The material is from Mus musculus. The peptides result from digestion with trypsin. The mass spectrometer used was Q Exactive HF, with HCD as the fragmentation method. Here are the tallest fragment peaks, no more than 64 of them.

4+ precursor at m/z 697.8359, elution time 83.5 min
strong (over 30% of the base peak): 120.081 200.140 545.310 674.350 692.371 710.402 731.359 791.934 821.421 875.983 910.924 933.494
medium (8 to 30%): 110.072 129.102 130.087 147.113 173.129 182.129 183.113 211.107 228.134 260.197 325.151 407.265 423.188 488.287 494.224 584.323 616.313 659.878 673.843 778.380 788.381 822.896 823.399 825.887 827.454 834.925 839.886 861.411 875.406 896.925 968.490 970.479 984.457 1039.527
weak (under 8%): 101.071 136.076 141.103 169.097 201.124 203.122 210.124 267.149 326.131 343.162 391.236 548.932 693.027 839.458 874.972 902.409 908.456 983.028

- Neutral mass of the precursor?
  2787.314 Da; that is (m/z − 1.00728) times 4.

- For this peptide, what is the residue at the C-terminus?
  Lysine (K)

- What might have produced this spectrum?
  QTRPYRLATGSDDNCAAFFEGPPFK (0.99)

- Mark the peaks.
  a1	101.07
F immonium	120.08
y1-18	129.10
y1-17	130.09
Y immonium	136.08
y1	147.11
y3	391.24
y4	488.29
y5	545.31
b12^2	673.84
y6	674.35
b13^2	731.36
b14^2	788.38
y7	821.42
b15^2	839.89
b16^2	875.41
b17-17^2	902.41
b17^2	910.92
y8	968.49
b18^2	984.46
y9	1039.53